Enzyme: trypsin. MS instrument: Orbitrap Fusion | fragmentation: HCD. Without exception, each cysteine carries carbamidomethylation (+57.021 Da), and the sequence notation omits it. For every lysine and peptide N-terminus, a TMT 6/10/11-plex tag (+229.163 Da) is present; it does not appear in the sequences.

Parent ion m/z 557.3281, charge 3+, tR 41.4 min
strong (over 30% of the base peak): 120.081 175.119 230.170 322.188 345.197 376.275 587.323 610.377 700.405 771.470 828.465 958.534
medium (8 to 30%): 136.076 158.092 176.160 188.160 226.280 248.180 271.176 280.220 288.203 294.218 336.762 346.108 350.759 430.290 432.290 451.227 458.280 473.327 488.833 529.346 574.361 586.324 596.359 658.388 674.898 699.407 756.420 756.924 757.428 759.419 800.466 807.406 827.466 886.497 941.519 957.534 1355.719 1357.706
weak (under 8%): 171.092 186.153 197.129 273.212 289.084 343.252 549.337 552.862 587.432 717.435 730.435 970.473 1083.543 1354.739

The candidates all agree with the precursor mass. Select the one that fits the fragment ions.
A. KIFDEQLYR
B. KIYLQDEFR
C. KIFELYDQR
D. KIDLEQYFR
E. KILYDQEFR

It is B, KIYLQDEFR.

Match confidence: firm
Peak assignments: 120.08 imm F, 136.08 imm Y, 158.09 y1-NH3, 175.12 y1, 230.17 whole tag, 294.22 b1(2+), 322.19 y2, 350.76 b2(2+), 432.29 b3(2+), 451.23 y3, 488.83 b4(2+), 552.86 b5(2+), 587.43 b1, 610.38 b6(2+), 674.90 b7(2+), 807.41 y6, 970.47 y7, 1083.54 y8